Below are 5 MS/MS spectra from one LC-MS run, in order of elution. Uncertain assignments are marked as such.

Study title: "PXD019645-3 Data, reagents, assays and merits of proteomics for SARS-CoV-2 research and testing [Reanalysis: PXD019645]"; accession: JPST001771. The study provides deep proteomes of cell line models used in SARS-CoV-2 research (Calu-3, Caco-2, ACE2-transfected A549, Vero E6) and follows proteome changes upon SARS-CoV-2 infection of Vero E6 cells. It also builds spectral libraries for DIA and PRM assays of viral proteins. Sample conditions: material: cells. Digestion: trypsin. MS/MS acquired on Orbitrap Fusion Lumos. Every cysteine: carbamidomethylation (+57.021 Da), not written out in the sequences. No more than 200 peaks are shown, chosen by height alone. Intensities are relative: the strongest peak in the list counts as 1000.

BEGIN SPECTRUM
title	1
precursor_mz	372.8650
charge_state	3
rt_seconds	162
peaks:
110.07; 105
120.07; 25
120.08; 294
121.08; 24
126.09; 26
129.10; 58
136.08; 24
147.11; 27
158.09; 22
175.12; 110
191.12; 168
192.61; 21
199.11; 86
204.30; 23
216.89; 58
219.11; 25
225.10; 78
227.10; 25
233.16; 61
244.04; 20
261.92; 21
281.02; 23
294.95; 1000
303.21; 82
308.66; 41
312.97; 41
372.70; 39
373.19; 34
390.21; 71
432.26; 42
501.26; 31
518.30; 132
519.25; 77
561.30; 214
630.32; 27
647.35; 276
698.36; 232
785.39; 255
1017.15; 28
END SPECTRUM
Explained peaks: [(110.07, "imm. H"), (120.08, "imm. F"), (121.08, "imm. F+i"), (158.09, "y1-NH3"), (175.12, "y1"), (191.12, "a2"), (219.11, "b2"), (225.10, "internal SH"), (303.21, "y2"), (432.26, "y3"), (561.30, "y4"), (698.36, "y5"), (785.39, "y6")]
Top candidate: AFISHEEKR
Estimated confidence: near certain, 99%
Formula: C49H77N15O15; Observed mass: 1115.573 Da; Residues whose order the peaks leave open: A1-F2

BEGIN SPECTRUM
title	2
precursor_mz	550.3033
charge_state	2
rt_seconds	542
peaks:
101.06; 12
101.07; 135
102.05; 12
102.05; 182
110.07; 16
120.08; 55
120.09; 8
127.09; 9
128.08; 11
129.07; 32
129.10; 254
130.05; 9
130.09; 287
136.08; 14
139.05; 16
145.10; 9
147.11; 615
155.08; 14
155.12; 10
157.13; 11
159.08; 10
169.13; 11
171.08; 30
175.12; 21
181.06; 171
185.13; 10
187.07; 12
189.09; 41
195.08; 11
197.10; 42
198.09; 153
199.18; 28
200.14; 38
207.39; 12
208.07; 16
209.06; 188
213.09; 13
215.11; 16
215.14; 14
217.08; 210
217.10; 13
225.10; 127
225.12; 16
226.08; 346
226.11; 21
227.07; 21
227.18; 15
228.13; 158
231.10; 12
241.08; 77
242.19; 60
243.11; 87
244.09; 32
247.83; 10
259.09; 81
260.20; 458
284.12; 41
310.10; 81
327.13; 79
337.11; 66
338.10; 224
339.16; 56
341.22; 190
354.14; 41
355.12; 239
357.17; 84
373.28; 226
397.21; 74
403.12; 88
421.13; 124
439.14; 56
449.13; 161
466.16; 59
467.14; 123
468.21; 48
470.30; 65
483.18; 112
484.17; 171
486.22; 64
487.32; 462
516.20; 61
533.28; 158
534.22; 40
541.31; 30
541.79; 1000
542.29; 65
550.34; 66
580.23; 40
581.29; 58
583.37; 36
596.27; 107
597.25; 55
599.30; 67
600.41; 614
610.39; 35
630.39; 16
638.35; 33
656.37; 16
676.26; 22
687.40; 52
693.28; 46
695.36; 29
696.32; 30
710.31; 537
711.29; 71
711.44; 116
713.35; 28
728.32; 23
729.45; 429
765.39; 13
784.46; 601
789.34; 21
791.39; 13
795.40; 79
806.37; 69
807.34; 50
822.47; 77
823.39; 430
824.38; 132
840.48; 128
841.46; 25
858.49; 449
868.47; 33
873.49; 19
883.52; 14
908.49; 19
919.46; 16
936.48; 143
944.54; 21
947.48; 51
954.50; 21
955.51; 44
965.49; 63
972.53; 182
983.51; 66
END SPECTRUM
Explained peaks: [(101.07, "imm. Q"), (102.05, "imm. E"), (129.10, "y1-H2O"), (130.09, "y1-NH3"), (147.11, "y1"), (189.09, "a2"), (217.08, "b2"), (284.12, "internal PGE"), (397.21, "internal PGEL"), (541.79, "parent-NH3^2"), (630.39, "y5"), (638.35, "internal PGELLQ"), (687.40, "y6"), (784.46, "y7"), (883.52, "y8"), (936.48, "b9-NH3")]
Top candidate: TDVPGELLQK
Estimated confidence: likely, 70%
Other possibilities: TDVPGELQLK [long shot, 20%]
Observed mass: 1098.592 Da

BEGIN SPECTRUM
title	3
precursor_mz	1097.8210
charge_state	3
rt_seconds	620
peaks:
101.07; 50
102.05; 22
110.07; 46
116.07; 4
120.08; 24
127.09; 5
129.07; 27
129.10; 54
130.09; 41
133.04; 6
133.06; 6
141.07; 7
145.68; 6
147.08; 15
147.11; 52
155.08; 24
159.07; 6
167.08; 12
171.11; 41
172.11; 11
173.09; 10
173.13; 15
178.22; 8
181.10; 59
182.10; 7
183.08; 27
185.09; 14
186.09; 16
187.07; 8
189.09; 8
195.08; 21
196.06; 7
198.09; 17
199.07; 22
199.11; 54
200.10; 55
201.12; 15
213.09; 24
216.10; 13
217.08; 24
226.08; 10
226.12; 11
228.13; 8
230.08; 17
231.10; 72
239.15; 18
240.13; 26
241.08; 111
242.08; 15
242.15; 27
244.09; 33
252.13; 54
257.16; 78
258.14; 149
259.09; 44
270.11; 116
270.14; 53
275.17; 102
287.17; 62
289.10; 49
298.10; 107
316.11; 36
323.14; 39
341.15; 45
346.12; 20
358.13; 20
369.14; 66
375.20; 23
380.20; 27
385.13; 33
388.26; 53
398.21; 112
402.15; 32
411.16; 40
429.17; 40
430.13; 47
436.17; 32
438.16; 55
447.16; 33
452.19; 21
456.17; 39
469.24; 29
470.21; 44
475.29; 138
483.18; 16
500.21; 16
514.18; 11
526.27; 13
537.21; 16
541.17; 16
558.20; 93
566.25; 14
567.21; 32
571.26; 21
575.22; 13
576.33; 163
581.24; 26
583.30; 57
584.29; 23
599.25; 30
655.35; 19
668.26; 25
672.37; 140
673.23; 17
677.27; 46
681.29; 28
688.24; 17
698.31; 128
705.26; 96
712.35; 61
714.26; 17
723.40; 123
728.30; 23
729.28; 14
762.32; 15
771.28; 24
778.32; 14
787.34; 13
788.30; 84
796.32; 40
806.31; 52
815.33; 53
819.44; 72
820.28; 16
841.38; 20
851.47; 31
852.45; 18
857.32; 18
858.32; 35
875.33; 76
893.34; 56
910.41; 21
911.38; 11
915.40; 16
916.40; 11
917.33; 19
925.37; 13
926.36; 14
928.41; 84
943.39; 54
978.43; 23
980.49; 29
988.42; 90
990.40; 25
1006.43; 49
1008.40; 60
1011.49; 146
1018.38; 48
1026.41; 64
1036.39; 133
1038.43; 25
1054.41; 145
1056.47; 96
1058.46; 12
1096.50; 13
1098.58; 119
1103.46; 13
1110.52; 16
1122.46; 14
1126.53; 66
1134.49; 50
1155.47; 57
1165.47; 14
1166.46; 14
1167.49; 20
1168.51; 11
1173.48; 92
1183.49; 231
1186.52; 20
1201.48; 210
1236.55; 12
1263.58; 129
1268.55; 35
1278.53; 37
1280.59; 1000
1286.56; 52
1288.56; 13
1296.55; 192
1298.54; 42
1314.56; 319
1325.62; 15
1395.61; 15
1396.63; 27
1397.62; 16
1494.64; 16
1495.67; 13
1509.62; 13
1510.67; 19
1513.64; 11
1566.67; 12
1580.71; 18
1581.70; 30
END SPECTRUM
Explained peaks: [(101.07, "imm. Q"), (102.05, "a1"), (110.07, "imm. H"), (120.08, "imm. F"), (127.09, "internal PG-CO"), (129.07, "internal GA"), (129.10, "y1-H2O"), (130.09, "y1-NH3"), (133.04, "imm. C(cam)"), (141.07, "internal AS-H2O"), (147.11, "y1"), (155.08, "internal PG"), (159.07, "internal AS"), (171.11, "internal PT-CO"), (172.11, "internal AQ-CO"), (173.09, "internal TA"), (173.13, "internal SI-CO"), (181.10, "internal PT-H2O"), (182.10, "internal PT-H2O+i"), (185.09, "internal DP-CO"), (186.09, "internal GQ"), (187.07, "internal EG"), (189.09, "internal TS"), (198.09, "internal GAS-H2O"), (199.07, "internal SE-H2O"), (199.11, "internal PT"), (200.10, "internal AQ"), (201.12, "internal SI"), (213.09, "internal DP"), (216.10, "internal GAS"), (217.08, "internal SE"), (230.08, "internal ND"), (231.10, "a2"), (241.08, "b2-H2O"), (242.08, "b2-H2O+i"), (242.15, "internal IQ"), (252.13, "internal PTA-H2O"), (257.16, "y2-H2O"), (258.14, "y2-NH3"), (259.09, "b2"), (270.11, "internal DPG"), (270.14, "internal PTA"), (275.17, "y2"), (289.10, "internal CQ"), (298.10, "b3-H2O"), (316.11, "b3"), (323.14, "internal GQH"), (346.12, "internal SEE"), (369.14, "b4-H2O"), (385.13, "internal DPGD"), (388.26, "y3"), (398.21, "internal PTAQ"), (429.17, "internal QAND"), (436.17, "internal CQF"), (456.17, "b5-H2O"), (469.24, "internal PTAQA"), (470.21, "internal GQHF"), (475.29, "y4"), (537.21, "internal CQFT"), (558.20, "internal PGDCQ"), (576.33, "y5"), (698.31, "y12^2"), (705.26, "internal PGDCQF"), (714.26, "b7-H2O"), (723.40, "y6"), (771.28, "b8-H2O"), (851.47, "y7"), (1006.43, "b19^2"), (1011.49, "y8"), (1026.41, "a10"), (1036.39, "b10-H2O"), (1054.41, "b10"), (1110.52, "y20-H2O^2"), (1173.48, "a11"), (1201.48, "b11"), (1263.58, "y11-NH3"), (1280.59, "y11"), (1286.56, "a12"), (1296.55, "b12-H2O"), (1314.56, "b12"), (1395.61, "y12"), (1494.64, "b14-H2O"), (1566.67, "b15-NH3"), (1580.71, "y14"), (1581.70, "y29^2")]
Top candidate: EEGASEEGQHFLPTAQANDPGDCQFTSIQK
Estimated confidence: near certain, 99%
Formula: C138H207N39O53S; Observed mass: 3290.441 Da; Residues whose order the peaks leave open: A4-H10, P13-Q16, A17-N18, P20-D22

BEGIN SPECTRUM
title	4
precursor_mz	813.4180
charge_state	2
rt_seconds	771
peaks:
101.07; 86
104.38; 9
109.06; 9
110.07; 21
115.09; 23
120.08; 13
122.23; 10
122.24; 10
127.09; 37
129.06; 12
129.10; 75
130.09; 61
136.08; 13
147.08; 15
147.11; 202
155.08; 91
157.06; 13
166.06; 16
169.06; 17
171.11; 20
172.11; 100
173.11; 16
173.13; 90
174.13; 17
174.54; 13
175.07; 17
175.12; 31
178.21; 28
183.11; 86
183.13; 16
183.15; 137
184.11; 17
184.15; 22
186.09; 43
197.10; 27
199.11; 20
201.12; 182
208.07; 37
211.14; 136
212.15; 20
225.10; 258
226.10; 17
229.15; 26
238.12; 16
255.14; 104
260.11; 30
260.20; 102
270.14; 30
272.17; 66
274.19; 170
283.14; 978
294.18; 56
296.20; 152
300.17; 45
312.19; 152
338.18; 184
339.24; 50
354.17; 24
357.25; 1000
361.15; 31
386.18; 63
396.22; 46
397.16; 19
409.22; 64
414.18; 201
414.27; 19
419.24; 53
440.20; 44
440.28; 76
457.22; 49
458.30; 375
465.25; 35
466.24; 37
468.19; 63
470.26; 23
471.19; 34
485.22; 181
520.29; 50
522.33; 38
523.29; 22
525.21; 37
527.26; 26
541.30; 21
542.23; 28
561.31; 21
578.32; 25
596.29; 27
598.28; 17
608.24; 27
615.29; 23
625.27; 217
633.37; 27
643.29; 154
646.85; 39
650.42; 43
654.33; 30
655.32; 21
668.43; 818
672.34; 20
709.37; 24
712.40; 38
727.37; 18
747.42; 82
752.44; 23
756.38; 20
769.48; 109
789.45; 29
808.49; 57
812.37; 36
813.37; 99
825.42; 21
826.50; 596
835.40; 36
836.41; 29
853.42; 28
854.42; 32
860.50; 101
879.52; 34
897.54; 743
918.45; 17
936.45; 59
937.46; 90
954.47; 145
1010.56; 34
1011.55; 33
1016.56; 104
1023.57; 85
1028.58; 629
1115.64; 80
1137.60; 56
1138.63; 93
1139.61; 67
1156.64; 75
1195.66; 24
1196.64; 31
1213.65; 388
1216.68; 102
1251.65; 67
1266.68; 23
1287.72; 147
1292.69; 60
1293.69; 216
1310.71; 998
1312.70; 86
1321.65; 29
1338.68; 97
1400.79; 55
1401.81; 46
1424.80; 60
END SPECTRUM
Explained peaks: [(120.08, "imm. F"), (136.08, "imm. Y"), (147.08, "a2"), (157.06, "b2-H2O"), (175.07, "b2"), (175.12, "y1"), (255.14, "y2-NH3"), (270.14, "b3-H2O"), (272.17, "y2"), (419.24, "y3"), (520.29, "y4"), (633.37, "y5"), (747.42, "y6"), (860.50, "y7"), (1023.57, "y8"), (1137.60, "y9"), (1251.65, "y10"), (1321.65, "y11-NH3"), (1338.68, "y11")]
Top candidate: SSISNNYLNLTFPR
Estimated confidence: likely, 80%
Other possibilities: SISSNNYLNLTFPR [long shot, 10%]
Observed mass: 1624.821 Da

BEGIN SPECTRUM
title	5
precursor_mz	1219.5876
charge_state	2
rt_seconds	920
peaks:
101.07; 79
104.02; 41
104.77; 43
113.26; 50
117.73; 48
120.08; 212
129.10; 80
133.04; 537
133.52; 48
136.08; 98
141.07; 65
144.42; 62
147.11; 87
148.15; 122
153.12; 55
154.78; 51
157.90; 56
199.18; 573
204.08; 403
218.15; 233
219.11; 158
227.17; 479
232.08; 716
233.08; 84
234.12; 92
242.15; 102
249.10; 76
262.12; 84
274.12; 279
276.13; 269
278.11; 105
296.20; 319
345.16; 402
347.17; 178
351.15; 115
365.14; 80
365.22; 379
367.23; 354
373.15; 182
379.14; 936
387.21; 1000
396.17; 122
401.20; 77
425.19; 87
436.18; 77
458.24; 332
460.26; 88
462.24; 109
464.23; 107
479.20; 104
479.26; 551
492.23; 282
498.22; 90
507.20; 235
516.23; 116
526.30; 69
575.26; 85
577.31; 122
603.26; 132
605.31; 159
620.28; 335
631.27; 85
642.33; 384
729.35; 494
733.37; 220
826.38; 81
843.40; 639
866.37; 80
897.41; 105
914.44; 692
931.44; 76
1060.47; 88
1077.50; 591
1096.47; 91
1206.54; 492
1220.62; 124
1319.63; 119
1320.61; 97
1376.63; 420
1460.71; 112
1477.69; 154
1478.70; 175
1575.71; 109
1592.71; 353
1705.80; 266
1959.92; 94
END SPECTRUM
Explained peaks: [(101.07, "imm. Q"), (120.08, "imm. F"), (129.10, "y1-H2O"), (133.04, "imm. C(cam)"), (136.08, "imm. Y"), (147.11, "y1"), (199.18, "a2"), (204.08, "internal CA-CO"), (218.15, "y2"), (219.11, "internal AF"), (227.17, "b2"), (232.08, "internal CA"), (233.08, "internal CA+i"), (234.12, "internal NF-CO"), (242.15, "internal QL"), (262.12, "internal NF"), (274.12, "internal IC"), (276.13, "internal FQ"), (278.11, "internal YN"), (345.16, "internal ICA"), (347.17, "internal AFQ"), (365.14, "internal NSY"), (365.22, "y3"), (379.14, "internal CAF"), (387.21, "b3"), (401.20, "internal TGLE"), (425.19, "internal YNF"), (436.18, "internal YANS"), (458.24, "b4"), (460.26, "internal AFQL"), (462.24, "y4-NH3"), (479.26, "y4"), (492.23, "internal ICAF"), (507.20, "internal CAFQ"), (577.31, "a5"), (605.31, "b5"), (642.33, "y5"), (729.35, "y6"), (733.37, "b6"), (826.38, "y7-NH3"), (843.40, "y7"), (897.41, "y8-NH3"), (914.44, "y8"), (1060.47, "y9-NH3"), (1077.50, "y9"), (1206.54, "y10"), (1319.63, "y11"), (1376.63, "y12"), (1477.69, "y13"), (1575.71, "y14-NH3"), (1592.71, "y14"), (1705.80, "y15"), (1959.92, "b17")]
Top candidate: IICAFQLDTGLEYANSYNFAK
Estimated confidence: near certain, 99%
Formula: C111H164N26O34S; Observed mass: 2437.161 Da; Residues whose order the peaks leave open: none